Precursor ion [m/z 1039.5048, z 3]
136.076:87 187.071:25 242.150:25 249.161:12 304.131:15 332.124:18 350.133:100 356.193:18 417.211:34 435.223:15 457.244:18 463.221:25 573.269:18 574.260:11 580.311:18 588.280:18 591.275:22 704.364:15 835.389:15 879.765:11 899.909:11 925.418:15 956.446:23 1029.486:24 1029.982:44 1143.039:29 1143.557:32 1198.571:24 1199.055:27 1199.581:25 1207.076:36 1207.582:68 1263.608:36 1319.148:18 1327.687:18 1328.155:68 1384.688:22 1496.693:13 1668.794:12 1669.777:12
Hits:
- EGYIQIQNIFLETAANEKEHAEMFYK: probable, 90%
Chemical formula: C141H210N34O44S | Theoretical neutral mass: 3115.4961 Da | Mass error: -1.1 ppm | Explained intensity: 68% | Cleavages seen: 12 of 25 | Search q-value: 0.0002 | Precursor neutral mass: 3115.493 Da | Order not fixed by the main ion series: E1-G2, N8-I9, F10-E12, T13-A14, A15-E19, H20-E22, F24-K26
Explained peaks: 136.08 immonium Y; 187.07 b2; 242.15 IQ internal; 332.12 b3-H2O; 350.13 b3; 356.19 IQN internal; 435.22 a4; 457.24 y3; 463.22 b4; 573.27 b5-H2O; 574.26 b5-NH3; 588.28 y4; 591.28 b5; 704.36 b6; 925.42 y7; 1029.49 y17^2+; 1029.98 y17^2+ isotope; 1143.04 y19^2+; 1198.57 y20-NH3^2+; 1207.08 y20^2+; 1207.58 y20^2+ isotope; 1263.61 y21^2+; 1319.15 y22-NH3^2+; 1496.69 y12; 1668.79 y14

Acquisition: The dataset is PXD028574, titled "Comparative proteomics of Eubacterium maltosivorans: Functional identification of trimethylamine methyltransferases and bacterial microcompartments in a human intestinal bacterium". Sample species: Eubacterium maltosivorans. Sample details: material: cells; medium: basal medium with 2.5 g/L peptone and 2.5 g/L yeast extract; time: late exponential phase. The proteins were cleaved with trypsin. The fragmentation method was HCD, and the measurements were made on Orbitrap Exploris 480.